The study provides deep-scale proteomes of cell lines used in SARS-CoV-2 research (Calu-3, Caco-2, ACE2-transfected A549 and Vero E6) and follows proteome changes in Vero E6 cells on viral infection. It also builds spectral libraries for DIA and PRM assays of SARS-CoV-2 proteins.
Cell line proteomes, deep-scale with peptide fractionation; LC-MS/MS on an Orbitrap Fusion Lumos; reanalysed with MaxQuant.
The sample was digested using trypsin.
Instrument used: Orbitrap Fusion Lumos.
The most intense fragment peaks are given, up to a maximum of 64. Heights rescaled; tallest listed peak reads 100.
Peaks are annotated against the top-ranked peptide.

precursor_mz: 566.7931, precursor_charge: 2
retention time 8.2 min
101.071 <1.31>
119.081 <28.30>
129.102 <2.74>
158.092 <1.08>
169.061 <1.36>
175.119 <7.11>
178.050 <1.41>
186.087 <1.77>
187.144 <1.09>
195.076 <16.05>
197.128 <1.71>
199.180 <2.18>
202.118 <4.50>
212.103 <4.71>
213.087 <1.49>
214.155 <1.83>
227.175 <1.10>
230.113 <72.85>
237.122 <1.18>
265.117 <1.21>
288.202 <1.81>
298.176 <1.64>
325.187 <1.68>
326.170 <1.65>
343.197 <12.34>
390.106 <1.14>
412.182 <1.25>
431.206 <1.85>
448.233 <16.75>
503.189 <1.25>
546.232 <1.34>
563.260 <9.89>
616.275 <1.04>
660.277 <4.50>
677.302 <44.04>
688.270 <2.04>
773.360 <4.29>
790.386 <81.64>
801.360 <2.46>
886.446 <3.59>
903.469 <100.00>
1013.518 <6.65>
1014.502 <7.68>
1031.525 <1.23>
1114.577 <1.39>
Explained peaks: 175.119 [y1], 288.202 [y2], 448.233 [y3], 563.260 [y4], 677.302 [y5], 790.386 [y6], 903.469 [y7], 1031.525 [y8], 230.113 [b2], 343.197 [b3], 158.092 [y1-NH3], 431.206 [y3-NH3], 546.232 [y4-NH3], 660.277 [y5-NH3], 773.360 [y6-NH3], 886.446 [y7-NH3], 1013.518 [y8-H2O], 1014.502 [y8-NH3], 212.103 [b2-H2O], 213.087 [b2-NH3], 325.187 [b3-H2O], 326.170 [b3-NH3], 202.118 [a2], 199.180 [int. IL-CO], 227.175 [int. IL], 390.106 [int. NDC[+57.0215]], 503.189 [int. LNDC[+57.0215]], 101.071 [imm. Q]
Match: TQILNDC[+57.0215]LR
Chance of being right: 99%
Could also be: n/a
Modified residues: carbamidomethylation on C7; Chemical formula: C46H81N15O16S; Precursor error: +0.9 ppm; Share of listed intensity explained: 85%; Measured neutral mass: 1131.572 Da; Stretches of unproven order: none